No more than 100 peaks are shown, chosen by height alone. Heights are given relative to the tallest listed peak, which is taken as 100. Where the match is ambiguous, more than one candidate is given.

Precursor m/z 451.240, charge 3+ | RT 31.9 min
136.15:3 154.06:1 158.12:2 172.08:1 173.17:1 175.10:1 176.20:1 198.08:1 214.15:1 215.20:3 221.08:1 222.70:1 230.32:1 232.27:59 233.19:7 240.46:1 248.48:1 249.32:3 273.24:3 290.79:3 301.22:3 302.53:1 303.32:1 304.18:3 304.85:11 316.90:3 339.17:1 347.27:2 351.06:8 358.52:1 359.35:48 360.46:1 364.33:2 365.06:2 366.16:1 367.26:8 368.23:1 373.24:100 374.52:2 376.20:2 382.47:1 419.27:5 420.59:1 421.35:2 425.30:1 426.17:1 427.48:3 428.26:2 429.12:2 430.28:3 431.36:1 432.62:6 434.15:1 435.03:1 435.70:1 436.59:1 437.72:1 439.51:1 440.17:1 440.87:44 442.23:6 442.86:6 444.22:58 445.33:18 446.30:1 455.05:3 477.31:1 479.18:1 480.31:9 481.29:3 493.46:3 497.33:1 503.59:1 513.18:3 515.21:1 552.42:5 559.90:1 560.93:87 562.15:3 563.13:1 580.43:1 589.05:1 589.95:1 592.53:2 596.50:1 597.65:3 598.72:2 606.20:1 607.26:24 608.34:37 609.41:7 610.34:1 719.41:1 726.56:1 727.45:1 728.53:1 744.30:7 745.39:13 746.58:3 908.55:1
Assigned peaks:
b7++	560.93
y2	232.27
y4	444.22
b3	608.34
y5	607.26
y4 M+1	445.33
b4	745.39
b3++	304.85
b2	480.31
b1	367.26
y6	744.30
b3 M+1	609.41
Imm-Y	136.15
b4 M+1	746.58
y8++	493.46
y5++	304.18
b2 M+1	481.29
b1 M+1	368.23
Match: (+229.16)-HLQHYPDGR - secure
Elemental formula: C57[13C]4H91N18[15N]O16 | Theoretical neutral mass: 1350.6996 Da | Cleavages seen: 6 of 8 | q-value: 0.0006 | Source protein: Uncharacterized protein (PAPYR_3933, A0ABQ8UN25) | Protein positions: 8-16 | Species: Paratrimastix pyriformis | Order taken from the database: P6-D7, G8-R9

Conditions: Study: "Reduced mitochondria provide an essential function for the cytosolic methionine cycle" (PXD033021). Taxonomy: Paratrimastix pyriformis. Sample conditions: material: cells; tmt channels: differential centrifugation subcellular fractions (LOPIT). The protease here was trypsin. Fragment spectra were generated by CID and measured on Orbitrap Fusion. Expect fragment mass errors of up to 0.5 m/z.